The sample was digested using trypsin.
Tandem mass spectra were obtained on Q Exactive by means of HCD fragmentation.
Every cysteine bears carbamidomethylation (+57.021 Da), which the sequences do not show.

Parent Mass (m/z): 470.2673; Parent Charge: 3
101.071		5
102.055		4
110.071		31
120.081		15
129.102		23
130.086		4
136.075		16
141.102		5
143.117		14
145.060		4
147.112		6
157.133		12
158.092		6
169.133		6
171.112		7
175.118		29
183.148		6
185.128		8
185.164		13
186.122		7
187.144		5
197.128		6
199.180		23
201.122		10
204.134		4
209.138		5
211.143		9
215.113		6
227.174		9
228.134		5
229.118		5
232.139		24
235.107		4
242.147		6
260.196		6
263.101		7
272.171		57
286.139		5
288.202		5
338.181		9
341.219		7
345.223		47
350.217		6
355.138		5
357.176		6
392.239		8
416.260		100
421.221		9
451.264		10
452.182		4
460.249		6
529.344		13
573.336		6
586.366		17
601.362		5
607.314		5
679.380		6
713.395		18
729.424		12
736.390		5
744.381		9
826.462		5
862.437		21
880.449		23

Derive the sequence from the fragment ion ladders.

The precursor at m/z 470.2673 with charge 3+ has a neutral mass of 1407.780 Da.

Start at 19.018 (water plus a proton) and follow the y series from the C-terminus:
y1 175.118: +156.100 = R
y2 232.139: +57.021 = G
y3 345.223: +113.084 = L/I
y4 416.260: +71.037 = A
y5 529.344: +113.084 = L/I
y6 586.366: +57.022 = G
Delta (MH+ - last y): 822.42 = a gap, not read here

b series, read from the N-terminus, beginning at a proton (1.007):
b 350.217: +349.210 = a gap, not read here
b 451.264: +101.047 = T
b 679.380: +228.116 = a gap consistent with D + L/I, or E + V
b 736.390: +57.010 = G
b 880.449: +144.059 = a gap consistent with G + S

Joining the ladders at b 736.390 and y 586.366: 87.04 = S

Partial sequence: <349.210>T<228.116>GSGLALGR. L stands for leucine or isoleucine, which have the same mass.

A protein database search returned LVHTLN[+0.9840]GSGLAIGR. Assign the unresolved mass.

349.210 = LVH (calculated 349.211)
228.116 = LN[+0.9840] (calculated 228.111)
Its calculated mass is 1407.783 Da, and the precursor gives 1407.780.

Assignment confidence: fairly high, 95%
Peak annotations:
175.12  y1
232.14  y2
345.22  y3
416.26  y4
529.34  y5
586.37  y6
350.22  b3
451.26  b4
679.38  b6
736.39  b7
880.45  b9
158.09  y1-NH3
215.11  y2-NH3
713.40  y8-NH3
862.44  b9-H2O
185.16  a2
143.12  int. GL-CO
145.06  int. GS
157.13  int. LA-CO
171.11  int. GL
185.13  int. LA
201.12  int. LN[+0.9840]-CO
229.12  int. LN[+0.9840]
242.15  int. GLA
286.14  int. LN[+0.9840]G
338.18  int. VHT
110.07  immonium H